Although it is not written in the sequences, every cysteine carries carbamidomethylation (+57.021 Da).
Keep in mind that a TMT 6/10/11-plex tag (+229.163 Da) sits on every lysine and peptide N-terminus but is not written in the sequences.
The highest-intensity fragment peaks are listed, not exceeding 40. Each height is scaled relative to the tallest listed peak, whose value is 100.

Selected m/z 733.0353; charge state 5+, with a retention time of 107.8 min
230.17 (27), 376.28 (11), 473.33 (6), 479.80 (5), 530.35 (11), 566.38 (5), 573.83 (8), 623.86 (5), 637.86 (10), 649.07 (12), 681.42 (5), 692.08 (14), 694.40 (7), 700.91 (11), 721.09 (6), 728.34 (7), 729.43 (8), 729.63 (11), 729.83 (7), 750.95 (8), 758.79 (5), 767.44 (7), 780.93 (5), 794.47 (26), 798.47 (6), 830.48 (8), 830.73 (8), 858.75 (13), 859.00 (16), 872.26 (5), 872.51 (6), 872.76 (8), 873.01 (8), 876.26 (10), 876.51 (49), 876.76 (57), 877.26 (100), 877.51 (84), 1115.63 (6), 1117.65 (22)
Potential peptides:
- IEKEGMQLISEKPETEAVVKEK (0.99)
PTMs: only the fixed ones; Calculated monoisotopic mass: 3660.1398 Da; Matched intensity: 25%; Taxon: Felis catus
Ions assigned: {"whole tag": 230.17, "y_1": 376.28, "b_4++": 479.80, "y_6++": 566.38, "b_6++": 573.83, "b_7++": 637.86, "y_11+++": 649.07, "y_8++": 681.42, "b_12+++": 692.08, "b_8++": 694.40, "y_13+++": 721.09, "precursor-H2O^5": 729.43, "precursor-NH3^5": 729.63, "precursor-NH3^5 iso1": 729.83, "b_9++": 750.95, "y_14+++": 758.79, "b_14+++": 767.44}

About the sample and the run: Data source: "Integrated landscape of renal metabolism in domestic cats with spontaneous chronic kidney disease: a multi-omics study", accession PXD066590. Material from Felis catus was analysed. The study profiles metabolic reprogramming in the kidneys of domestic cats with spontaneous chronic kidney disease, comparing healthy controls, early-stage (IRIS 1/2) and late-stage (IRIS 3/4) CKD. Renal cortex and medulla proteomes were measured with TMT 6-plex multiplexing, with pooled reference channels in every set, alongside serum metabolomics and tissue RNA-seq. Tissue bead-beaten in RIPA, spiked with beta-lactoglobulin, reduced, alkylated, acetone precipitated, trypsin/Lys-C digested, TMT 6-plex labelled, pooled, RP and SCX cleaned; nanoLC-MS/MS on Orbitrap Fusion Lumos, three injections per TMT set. Conditions of this sample: material: kidney medulla. Proteolysis: trypsin. The instrument used was Orbitrap Fusion Lumos.